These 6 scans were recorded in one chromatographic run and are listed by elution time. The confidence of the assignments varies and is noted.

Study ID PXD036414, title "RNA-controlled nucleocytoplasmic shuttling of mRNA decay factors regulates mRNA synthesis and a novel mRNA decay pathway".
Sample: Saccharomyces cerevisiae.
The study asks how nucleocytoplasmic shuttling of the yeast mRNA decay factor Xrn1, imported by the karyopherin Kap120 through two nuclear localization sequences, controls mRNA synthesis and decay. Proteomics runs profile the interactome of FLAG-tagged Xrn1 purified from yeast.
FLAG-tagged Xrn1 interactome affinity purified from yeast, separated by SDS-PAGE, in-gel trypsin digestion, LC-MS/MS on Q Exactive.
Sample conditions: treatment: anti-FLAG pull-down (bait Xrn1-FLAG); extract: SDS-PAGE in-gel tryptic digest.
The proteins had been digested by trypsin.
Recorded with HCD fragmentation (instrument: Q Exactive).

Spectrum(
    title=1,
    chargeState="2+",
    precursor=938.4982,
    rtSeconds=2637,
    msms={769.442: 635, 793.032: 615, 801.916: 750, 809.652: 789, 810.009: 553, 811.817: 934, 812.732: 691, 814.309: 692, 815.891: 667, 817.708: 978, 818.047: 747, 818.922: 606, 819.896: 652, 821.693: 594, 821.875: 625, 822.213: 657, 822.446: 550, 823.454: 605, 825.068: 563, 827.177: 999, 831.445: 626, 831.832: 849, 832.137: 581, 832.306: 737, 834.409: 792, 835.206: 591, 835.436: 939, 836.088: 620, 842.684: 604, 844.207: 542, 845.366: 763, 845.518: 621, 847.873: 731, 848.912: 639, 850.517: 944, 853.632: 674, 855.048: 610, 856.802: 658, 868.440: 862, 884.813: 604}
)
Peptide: unknown
Neutral mass: 1874.982 Da

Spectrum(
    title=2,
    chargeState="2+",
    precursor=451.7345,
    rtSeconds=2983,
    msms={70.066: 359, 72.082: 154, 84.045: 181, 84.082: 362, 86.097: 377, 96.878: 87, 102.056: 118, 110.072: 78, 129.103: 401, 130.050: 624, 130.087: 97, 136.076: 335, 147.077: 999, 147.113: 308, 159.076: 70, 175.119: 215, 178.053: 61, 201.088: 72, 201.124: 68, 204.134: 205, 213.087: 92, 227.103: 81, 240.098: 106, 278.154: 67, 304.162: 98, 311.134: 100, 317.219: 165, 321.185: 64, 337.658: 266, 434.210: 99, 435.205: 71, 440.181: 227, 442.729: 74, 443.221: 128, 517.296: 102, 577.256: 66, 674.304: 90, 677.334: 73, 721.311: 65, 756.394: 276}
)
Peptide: unassigned
Neutral mass: 901.454 Da

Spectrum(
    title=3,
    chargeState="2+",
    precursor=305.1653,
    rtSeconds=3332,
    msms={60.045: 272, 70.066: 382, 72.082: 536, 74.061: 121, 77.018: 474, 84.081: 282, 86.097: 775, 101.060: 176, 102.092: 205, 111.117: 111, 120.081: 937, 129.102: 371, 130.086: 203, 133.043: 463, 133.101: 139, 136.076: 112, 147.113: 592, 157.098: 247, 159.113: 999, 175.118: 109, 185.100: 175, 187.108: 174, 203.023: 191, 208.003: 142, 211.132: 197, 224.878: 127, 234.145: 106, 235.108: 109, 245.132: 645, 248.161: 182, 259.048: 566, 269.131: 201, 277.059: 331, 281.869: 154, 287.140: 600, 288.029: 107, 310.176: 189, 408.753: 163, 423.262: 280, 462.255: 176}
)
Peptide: unassigned
Neutral mass: 608.316 Da

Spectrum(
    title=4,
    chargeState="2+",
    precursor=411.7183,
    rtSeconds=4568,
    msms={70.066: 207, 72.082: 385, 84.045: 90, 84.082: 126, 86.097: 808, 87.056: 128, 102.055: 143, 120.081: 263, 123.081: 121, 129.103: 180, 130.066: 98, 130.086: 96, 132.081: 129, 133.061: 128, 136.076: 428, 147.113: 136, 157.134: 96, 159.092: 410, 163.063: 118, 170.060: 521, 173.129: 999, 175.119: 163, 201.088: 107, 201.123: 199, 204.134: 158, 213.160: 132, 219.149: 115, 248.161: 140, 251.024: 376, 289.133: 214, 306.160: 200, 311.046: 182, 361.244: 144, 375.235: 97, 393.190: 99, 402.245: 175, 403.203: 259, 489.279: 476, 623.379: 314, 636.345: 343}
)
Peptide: none found
Neutral mass: 821.422 Da

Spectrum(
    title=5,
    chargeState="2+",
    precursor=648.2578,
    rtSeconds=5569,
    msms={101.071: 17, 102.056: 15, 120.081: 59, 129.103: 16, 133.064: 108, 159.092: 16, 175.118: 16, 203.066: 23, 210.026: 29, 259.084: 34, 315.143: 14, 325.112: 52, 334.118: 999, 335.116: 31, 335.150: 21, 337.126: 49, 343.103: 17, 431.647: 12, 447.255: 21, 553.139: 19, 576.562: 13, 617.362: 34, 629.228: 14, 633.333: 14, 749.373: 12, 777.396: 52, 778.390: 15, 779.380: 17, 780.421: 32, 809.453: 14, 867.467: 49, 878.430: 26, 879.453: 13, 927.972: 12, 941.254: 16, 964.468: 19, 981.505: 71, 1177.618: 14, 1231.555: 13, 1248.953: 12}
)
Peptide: unassigned
Neutral mass: 1294.501 Da

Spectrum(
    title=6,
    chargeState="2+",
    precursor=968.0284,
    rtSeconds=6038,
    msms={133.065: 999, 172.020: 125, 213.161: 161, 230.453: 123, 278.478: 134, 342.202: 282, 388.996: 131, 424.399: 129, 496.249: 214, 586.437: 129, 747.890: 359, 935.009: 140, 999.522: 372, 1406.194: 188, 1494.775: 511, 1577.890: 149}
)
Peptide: LVEVPQGVNPPSPLDAFR, uncertain, 60%
Neutral mass: 1934.042 Da
Assignments: 1494.775: y14, 999.522: y9, 747.890: y14^2+, 342.202: b3, 496.249: int PQGVN, 213.161: b2